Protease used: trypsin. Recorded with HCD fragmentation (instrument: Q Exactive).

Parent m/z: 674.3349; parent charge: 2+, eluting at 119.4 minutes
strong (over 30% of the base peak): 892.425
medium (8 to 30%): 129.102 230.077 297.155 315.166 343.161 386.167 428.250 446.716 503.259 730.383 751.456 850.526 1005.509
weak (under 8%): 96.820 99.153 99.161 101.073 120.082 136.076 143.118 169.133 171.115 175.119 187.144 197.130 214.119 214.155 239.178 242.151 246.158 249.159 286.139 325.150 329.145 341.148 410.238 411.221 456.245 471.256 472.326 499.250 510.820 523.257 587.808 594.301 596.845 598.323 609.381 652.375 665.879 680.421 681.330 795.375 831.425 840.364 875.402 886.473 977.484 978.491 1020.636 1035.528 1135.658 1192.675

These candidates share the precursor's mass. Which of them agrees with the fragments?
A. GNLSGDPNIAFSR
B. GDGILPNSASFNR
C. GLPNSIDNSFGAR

Pick B, GDGILPNSASFNR.

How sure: near certain, 99%
Assigned peaks:
ion	m/z
imm(F)	120.08
y1	175.12
b3	230.08
DGI internal	286.14
a4	315.17
b4-H2O	325.15
b4	343.16
a5	428.25
y8++	446.72
b5	456.25
y9++	503.26
y4	523.26
y5	594.30
y6	681.33
y7	795.38
y8-NH3	875.40
y8	892.43
y9	1005.51